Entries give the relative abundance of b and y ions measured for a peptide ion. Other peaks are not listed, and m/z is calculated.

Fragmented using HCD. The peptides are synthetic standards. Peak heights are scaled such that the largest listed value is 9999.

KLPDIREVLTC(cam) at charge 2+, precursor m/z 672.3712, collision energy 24
1) (1215.640 931) y10
2) (1165.694 349) b10
3) (1102.556 9999) y9
4) (1064.646 771) b9
5) (1005.503 220) y8
6) (951.562 475) b8
7) (890.476 1712) y7
8) (852.494 114) b7
9) (777.392 294) y6
10) (723.451 98) b6
11) (608.324 1606) y10++
12) (583.351 1758) b10++
13) (567.350 92) b5
14) (551.782 5248) y9++
15) (532.827 621) b9++
16) (492.249 90) y4
17) (476.285 90) b8++
18) (454.266 988) b4
19) (393.180 529) y3
20) (339.239 82) b3
21) (280.096 2015) y2
22) (242.186 3901) b2
23) (179.048 2300) y1

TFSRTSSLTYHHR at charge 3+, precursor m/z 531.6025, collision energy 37
1) (1281.622 244) b11
2) (1144.563 1244) b10
3) (1101.544 407) y9
4) (1000.496 390) y8
5) (981.500 2012) b9
6) (913.464 272) y7
7) (880.452 3183) b8
8) (767.368 6738) b7
9) (746.376 2939) y12++
10) (713.348 7773) y5
11) (680.336 954) b6
12) (672.842 5590) y11++
13) (612.300 7821) y4
14) (551.275 376) y9++
15) (492.257 823) b4
16) (491.254 352) b9++
17) (457.236 253) y7++
18) (449.237 9999) y3
19) (357.178 1101) y5++
20) (312.178 7309) y2
21) (306.654 1568) y4++
22) (249.123 1033) b2
23) (225.122 4174) y3++
24) (175.119 9501) y1

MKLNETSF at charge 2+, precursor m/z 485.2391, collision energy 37
1) (838.430 195) y7
2) (804.392 100) b7
3) (717.360 131) b6
4) (616.312 309) b5
5) (487.270 281) b4
6) (483.209 93) y4
7) (373.227 926) b3
8) (354.166 160) y3
9) (308.660 96) b5++
10) (260.143 1089) b2
11) (253.118 3747) y2
12) (166.086 9999) y1

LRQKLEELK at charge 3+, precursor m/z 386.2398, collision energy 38
1) (897.515 1330) b7
2) (768.473 1268) b6
3) (639.430 989) b5
4) (631.366 953) y5
5) (526.346 7934) b4
6) (518.282 2229) y4
7) (449.261 848) b7++
8) (398.251 4362) b3
9) (384.740 743) b6++
10) (320.219 2717) b5++
11) (270.192 5019) b2
12) (260.197 5449) y2
13) (147.113 9999) y1

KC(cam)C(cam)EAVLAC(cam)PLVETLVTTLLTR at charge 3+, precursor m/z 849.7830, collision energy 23
1) (1455.878 2031) y13
2) (1401.669 647) b12
3) (1245.741 1933) y11
4) (1146.673 4880) y10
5) (1136.591 569) b20++
6) (1092.464 3806) b9
7) (1023.507 602) b18++
8) (1017.630 3403) y9
9) (972.983 671) b17++
10) (932.433 2232) b8
11) (922.459 1454) b16++
12) (916.583 3166) y8
13) (872.925 1091) b15++
14) (861.396 1390) b7
15) (816.383 1656) b14++
16) (803.499 9999) y7
17) (765.859 1411) b13++
18) (748.312 1919) b6
19) (728.443 2810) y13++
20) (704.430 6879) y6
21) (701.338 2741) b12++
22) (651.804 2485) b11++
23) (649.243 628) b5
24) (603.382 2834) y5
25) (595.262 868) b10++
26) (546.735 1382) b9++
27) (502.335 1838) y4
28) (389.251 2230) y3
29) (276.167 2364) y2
30) (175.119 1631) y1

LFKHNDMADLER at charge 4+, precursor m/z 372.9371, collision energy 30
1) (755.383 402) b6
2) (640.357 320) b5
3) (603.310 335) y5
4) (536.748 789) b9++
5) (532.273 1722) y4
6) (479.234 360) b8++
7) (443.716 870) b7++
8) (417.246 3552) y3
9) (378.195 4057) b6++
10) (358.168 220) b9+++
11) (304.162 9999) y2
12) (261.160 676) b2
13) (209.126 319) y3++
14) (175.119 7514) y1

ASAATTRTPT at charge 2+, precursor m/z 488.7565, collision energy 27
1) (818.437 3847) y8
2) (760.395 2304) b8
3) (747.400 5463) y7
4) (676.362 9999) y6
5) (659.347 734) b7
6) (575.315 4631) y5
7) (474.267 1892) y4
8) (374.203 632) y7++
9) (301.151 918) b4
10) (230.114 2169) b3
11) (217.118 3523) y2
12) (159.076 3142) b2

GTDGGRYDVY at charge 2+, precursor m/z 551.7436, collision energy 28
1) (944.411 8280) y8
2) (921.406 9999) b9
3) (829.384 4130) y7
4) (822.338 7011) b8
5) (772.362 1056) y6
6) (715.341 214) y5
7) (707.311 332) b7
8) (544.247 438) b6
9) (472.709 127) y8++
10) (461.207 611) b9++
11) (411.672 490) b8++
12) (331.125 204) b4
13) (281.150 1184) y2
14) (274.103 321) b3
15) (182.081 9023) y1
16) (159.076 2602) b2

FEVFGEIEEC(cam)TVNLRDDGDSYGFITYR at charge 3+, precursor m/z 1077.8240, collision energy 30
1) (1478.177 317) y25++
2) (1428.643 1132) y24++
3) (1355.109 1981) y23++
4) (1326.598 513) y22++
5) (1293.575 413) y11
6) (1262.076 1716) y21++
7) (1205.534 2507) y20++
8) (1178.548 1142) y10
9) (1141.013 1277) y19++
10) (1076.492 1232) y18++
11) (1006.499 1964) y8
12) (996.477 669) y17++
13) (951.446 105) b8
14) (945.953 366) y16++
15) (919.467 115) y7
16) (896.418 927) y15++
17) (839.397 323) y14++
18) (822.403 115) b7
19) (782.855 403) y13++
20) (756.404 366) y6
21) (709.319 509) b6
22) (699.382 99) y5
23) (580.277 95) b5
24) (552.314 77) y4
25) (523.255 118) b4
26) (439.230 314) y3
27) (376.187 3520) b3
28) (277.118 9999) b2
29) (175.119 644) y1

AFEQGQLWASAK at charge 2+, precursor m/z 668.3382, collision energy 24
1) (1117.564 3989) y10
2) (988.521 4909) y9
3) (860.462 9999) y8
4) (675.382 2448) y6
5) (562.298 3259) y5
6) (559.285 1479) y10++
7) (476.214 1579) b4
8) (376.219 3442) y4
9) (348.155 1810) b3
10) (305.182 1947) y3
11) (219.113 4899) b2
12) (147.113 1789) y1

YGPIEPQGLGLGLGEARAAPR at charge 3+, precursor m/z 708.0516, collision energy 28
1) (980.042 164) y20++
2) (951.531 311) y19++
3) (903.005 330) y18++
4) (846.463 2612) y17++
5) (781.942 9999) y16++
6) (733.415 215) y15++
7) (669.386 374) y14++
8) (641.384 106) y6
9) (640.875 123) y13++
10) (584.333 509) y12++
11) (560.271 967) b5
12) (555.823 66) y11++
13) (499.281 127) y10++
14) (470.770 41) y9++
15) (431.229 322) b4
16) (321.196 49) y6++
17) (318.145 296) b3
18) (272.172 50) y2
19) (221.092 113) b2
20) (175.119 48) y1

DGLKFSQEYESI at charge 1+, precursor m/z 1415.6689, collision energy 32
1) (1300.642 1357) y11
2) (1284.574 1323) b11
3) (1197.542 1776) b10
4) (1130.536 1296) y9
5) (1068.500 2185) b9
6) (905.436 4321) b8
7) (776.394 2651) b7
8) (648.335 4480) b6
9) (561.303 9999) b5
10) (414.235 3298) b4
11) (286.140 2798) b3